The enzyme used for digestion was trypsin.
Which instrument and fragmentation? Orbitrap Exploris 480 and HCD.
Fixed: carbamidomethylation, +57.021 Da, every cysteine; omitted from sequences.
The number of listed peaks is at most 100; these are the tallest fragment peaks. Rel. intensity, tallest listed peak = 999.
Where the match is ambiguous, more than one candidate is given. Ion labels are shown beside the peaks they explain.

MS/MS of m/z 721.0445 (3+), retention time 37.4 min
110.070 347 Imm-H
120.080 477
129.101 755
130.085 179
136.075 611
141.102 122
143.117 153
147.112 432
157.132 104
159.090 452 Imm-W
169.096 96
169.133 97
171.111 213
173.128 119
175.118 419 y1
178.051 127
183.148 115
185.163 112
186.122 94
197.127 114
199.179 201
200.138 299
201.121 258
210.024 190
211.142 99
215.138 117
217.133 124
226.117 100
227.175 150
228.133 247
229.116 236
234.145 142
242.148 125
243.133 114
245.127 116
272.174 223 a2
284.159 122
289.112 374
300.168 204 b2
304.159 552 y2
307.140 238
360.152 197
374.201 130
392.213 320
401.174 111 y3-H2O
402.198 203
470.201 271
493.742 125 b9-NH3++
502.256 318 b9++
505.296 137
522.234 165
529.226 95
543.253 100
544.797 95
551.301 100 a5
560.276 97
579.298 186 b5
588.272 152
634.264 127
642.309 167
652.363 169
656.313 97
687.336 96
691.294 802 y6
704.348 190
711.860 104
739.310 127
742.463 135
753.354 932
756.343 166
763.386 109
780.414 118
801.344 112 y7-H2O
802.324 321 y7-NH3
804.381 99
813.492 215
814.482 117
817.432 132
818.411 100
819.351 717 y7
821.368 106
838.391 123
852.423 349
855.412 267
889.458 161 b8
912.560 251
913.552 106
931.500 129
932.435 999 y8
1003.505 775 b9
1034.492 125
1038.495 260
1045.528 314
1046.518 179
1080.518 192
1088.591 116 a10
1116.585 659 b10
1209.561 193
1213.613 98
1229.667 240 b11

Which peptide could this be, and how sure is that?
{"WLAAHPNVNIIIQGNTDER": "high, 99%"}
Probably co-isolated: LGEDNINVVEGNEQFISASK (3+, m/z 721.69): y1 147.112, b2 171.111, y2 234.145, y4 392.213, y5 505.296, y6 652.363, b7 756.343, y7 780.414, b8 855.412, y10 1080.518, y11 1209.561